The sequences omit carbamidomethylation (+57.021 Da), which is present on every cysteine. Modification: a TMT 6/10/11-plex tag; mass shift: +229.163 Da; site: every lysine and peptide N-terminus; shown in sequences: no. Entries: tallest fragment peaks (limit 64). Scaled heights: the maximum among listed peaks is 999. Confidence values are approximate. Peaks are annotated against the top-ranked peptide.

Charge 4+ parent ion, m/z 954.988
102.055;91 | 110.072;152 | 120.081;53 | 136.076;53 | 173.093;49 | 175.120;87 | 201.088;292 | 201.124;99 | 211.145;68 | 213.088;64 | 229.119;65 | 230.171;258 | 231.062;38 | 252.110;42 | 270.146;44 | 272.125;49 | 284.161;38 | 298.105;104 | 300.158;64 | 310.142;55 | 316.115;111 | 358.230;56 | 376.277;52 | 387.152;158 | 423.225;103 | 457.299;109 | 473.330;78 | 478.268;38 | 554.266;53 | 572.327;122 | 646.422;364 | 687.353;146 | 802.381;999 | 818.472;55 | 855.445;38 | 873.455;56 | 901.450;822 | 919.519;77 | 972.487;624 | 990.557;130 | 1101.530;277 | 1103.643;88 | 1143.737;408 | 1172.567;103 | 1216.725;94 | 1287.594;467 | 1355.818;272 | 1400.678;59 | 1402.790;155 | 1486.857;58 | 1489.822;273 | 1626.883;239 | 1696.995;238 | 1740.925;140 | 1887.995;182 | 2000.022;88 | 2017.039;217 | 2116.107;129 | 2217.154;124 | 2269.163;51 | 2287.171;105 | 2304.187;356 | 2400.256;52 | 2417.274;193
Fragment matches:
mz,ion
102.055,imm(E)
110.072,imm(H)
120.081,imm(F)
173.093,int. AT
175.120,y1
201.088,int. AE
201.124,int. IS
229.119,int. DI
230.171,cleaved tag
231.062,int. DD
252.110,int. NH
272.125,int. AEA
298.105,int. EAD-H2O
300.158,int. VAE
316.115,int. EAD
358.230,b2
387.152,int. AEAD
457.299,b3
572.327,b4
646.422,y4
687.353,b5
802.381,b6
818.472,y6
873.455,a7
901.450,b7
919.519,y7
972.487,b8
990.557,y8
1101.530,b9
1103.643,y9
1172.567,b10
1216.725,y10
1287.594,b11
1400.678,b12
1402.790,y12
1489.822,y13
1626.883,y14
1740.925,y15
1887.995,y16
2000.022,y17-NH3
2017.039,y17
2116.107,y18
2217.154,y19
2287.171,y20-NH3
2304.187,y20
2400.256,y21-NH3
2417.274,y21
First choice: GAVDDDVAEADIISTVEFNHSGELLATGDKGGR
Confidence: very high, 99%
Other candidates: none found
Intensity explained: 83%; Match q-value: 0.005; Protein: Serine/threonine-protein phosphatase 2A 55 kDa regulatory subunit B alpha isoform (PPP2R2A, P63151); Protein positions: 19-51; Taxon: Homo sapiens; Measured neutral mass: 3815.923 Da; Residues the ladder does not order: G1-A2, G22-E23, G28-D29, K30-G32

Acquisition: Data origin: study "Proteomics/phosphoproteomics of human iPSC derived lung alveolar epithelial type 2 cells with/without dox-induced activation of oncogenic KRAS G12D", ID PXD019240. Biological source: Homo sapiens. Sample details: strain: iPSC line with NKX2-1 GFP and SFTPC tdTomato reporters; material: iPSC-derived alveolar epithelial type 2 cells; genotype: doxycycline-inducible KRAS G12D in AAVS1; extract: whole proteome; tmt mix: doxycycline vs vehicle. For digestion, trypsin was used. MS/MS acquired on Q Exactive HF-X. Multiply charged fragments may be listed at their singly charged m/z, since the data were charge-deconvoluted.